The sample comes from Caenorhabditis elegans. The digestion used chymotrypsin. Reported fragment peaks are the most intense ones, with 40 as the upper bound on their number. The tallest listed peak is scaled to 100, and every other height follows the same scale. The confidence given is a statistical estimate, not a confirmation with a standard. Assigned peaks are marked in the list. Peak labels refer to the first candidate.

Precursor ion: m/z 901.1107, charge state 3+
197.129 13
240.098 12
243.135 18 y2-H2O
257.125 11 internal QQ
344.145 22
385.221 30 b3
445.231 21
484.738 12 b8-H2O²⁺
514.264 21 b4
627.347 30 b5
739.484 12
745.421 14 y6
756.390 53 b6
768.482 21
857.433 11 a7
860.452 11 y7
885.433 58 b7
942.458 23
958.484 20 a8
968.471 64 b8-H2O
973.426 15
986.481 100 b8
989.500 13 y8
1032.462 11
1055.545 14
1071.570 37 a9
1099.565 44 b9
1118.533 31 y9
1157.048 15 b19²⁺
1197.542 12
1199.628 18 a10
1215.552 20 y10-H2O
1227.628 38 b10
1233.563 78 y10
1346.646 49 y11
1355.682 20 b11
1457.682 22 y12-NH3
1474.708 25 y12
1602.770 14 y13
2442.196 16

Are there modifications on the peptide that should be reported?
The answer is no.

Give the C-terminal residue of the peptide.
That is leucine or isoleucine (L/I).

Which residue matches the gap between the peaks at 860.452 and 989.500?
Here the gap is 129.048, a match for glutamate (E) with its residue mass of 129.043.

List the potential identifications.
RIDELEETIQQIDEEDRAEKEL, almost certain

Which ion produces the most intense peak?
The peak at m/z 986.481 is the ion b8, which here means the first 8 residues (RIDELEET), charge 1+.

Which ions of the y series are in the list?
y6, y7, y8, y9, y10, y11, y12 and y13.